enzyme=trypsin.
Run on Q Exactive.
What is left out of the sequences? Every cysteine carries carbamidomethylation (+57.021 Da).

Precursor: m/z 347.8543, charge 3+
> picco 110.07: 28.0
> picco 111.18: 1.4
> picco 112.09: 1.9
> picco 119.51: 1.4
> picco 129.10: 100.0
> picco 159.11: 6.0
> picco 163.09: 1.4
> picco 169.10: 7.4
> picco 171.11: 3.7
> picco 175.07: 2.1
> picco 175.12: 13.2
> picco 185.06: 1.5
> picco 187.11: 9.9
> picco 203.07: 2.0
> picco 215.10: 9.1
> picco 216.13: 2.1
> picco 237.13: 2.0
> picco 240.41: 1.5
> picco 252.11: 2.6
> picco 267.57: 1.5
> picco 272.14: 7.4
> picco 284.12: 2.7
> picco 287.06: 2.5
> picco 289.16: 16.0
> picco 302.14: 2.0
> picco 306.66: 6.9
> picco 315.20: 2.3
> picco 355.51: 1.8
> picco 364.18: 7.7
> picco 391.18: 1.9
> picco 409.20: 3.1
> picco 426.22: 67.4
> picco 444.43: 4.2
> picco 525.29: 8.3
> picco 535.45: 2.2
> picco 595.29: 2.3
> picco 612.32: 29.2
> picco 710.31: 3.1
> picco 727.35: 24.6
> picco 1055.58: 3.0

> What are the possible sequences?
SKVDSVHNR (confidence 98%)

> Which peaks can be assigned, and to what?
imm. H 110.07; imm. R-NH3 112.09; internal SV-CO 159.11; internal SV-H2O 169.10; internal DS-CO 175.07; y1 175.12; internal DS-H2O 185.06; internal SV 187.11; internal DS 203.07; internal VD 215.10; b2 216.13; internal VH 237.13; internal HN 252.11; y2-NH3 272.14; internal VDS-H2O 284.12; y2 289.16; internal VDS 302.14; y5^2 306.66; b3 315.20; y6^2 364.18; y3-NH3 409.20; y3 426.22; y4 525.29; y5-NH3 595.29; y5 612.32; y6-NH3 710.31; y6 727.35

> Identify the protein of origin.
Large ribosomal subunit protein bL17 (rplQ, A0A0B7GXM2, Treponema phagedenis), residues 55 to 63; it is shared, with other genes numbering 1.